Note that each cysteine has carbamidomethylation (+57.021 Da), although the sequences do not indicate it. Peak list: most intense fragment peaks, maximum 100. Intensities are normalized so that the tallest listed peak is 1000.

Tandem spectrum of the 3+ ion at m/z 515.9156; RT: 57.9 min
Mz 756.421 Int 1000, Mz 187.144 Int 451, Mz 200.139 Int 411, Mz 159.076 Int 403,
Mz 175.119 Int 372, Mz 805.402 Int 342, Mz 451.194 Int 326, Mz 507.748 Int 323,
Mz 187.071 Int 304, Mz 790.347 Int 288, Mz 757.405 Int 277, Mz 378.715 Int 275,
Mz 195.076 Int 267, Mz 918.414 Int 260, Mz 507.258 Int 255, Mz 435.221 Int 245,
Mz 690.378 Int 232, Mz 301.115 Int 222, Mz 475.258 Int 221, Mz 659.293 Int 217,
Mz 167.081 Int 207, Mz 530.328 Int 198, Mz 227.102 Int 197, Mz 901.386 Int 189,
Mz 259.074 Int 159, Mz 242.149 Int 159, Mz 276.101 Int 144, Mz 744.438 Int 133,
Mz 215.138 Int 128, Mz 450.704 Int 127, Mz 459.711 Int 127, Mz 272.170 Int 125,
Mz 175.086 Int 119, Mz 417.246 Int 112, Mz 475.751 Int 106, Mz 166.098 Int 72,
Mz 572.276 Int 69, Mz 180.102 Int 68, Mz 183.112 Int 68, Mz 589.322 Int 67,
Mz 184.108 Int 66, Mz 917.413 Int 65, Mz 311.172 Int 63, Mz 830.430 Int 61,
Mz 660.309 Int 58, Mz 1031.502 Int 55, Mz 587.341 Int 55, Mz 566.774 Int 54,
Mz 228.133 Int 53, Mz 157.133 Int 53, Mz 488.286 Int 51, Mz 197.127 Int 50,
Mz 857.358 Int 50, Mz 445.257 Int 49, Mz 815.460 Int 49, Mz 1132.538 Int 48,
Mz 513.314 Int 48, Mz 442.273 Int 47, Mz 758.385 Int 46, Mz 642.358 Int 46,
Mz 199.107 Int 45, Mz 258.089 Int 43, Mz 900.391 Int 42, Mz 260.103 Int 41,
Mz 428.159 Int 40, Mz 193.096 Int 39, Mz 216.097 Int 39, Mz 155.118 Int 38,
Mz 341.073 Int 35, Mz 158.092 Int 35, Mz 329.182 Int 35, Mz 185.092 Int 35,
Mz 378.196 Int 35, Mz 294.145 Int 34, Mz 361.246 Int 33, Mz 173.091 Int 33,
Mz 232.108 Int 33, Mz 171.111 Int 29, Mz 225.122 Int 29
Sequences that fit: {"GENITIQMSHGGSSK": 0.99}
Mods: none | Calculated mass: 1544.7253 Da | Share of listed intensity explained: 26% | Cleavages seen: 9 of 14 | Residues the ladder does not order: G1-E2, M8-S9, G12-K15
What each peak is:
a2 159.076
b2 187.071
b3 301.115
internal NIT-H2O 311.172
internal NIT 329.182
y4 378.196
y5 435.221
y9-H2O++ 450.704
y9-NH3++ 451.194
y9++ 459.711
y11++ 566.774
y6 572.276
y8 790.347
y9-H2O 900.391
y9-NH3 901.386
y9 918.414
y10 1031.502
y11 1132.538

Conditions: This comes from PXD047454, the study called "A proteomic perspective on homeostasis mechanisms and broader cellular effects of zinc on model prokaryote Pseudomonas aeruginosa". Derived from Pseudomonas aeruginosa PAO1. Sample conditions: material: cells; medium: M9 minimal medium; time: 16 h (mid-log phase). Proteolytic enzyme: trypsin. Instrument of acquisition: Q Exactive.